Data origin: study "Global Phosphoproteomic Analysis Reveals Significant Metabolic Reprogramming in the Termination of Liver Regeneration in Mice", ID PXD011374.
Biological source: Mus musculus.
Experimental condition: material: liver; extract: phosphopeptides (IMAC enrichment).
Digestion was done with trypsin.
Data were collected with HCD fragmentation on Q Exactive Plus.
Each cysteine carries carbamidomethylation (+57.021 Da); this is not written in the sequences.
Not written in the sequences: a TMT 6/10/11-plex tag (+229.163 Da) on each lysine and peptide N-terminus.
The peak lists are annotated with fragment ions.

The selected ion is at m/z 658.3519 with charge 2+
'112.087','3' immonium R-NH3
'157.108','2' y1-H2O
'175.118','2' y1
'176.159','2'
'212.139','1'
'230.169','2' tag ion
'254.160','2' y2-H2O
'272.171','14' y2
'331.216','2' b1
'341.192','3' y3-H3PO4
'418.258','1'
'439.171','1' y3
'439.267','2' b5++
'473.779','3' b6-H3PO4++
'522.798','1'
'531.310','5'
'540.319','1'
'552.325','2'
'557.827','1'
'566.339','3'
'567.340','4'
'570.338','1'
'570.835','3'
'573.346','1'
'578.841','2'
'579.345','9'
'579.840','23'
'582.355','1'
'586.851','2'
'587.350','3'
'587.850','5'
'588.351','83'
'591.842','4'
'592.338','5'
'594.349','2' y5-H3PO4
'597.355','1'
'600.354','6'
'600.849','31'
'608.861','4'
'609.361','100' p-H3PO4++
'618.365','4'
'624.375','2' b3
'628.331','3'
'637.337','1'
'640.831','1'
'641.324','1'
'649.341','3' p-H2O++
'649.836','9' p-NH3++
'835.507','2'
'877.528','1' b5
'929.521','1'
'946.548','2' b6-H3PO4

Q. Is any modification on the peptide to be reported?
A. Yes. On the peptide: phosphorylation on S6.

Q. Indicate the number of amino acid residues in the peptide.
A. 8 amino acid residues.

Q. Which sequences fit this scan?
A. THRPRS[+79.9663]PR [0.99]

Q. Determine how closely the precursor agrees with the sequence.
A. The deviation from the calculated m/z of 658.3509 is +1.5 ppm.

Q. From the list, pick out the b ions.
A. b1, b3 and b5.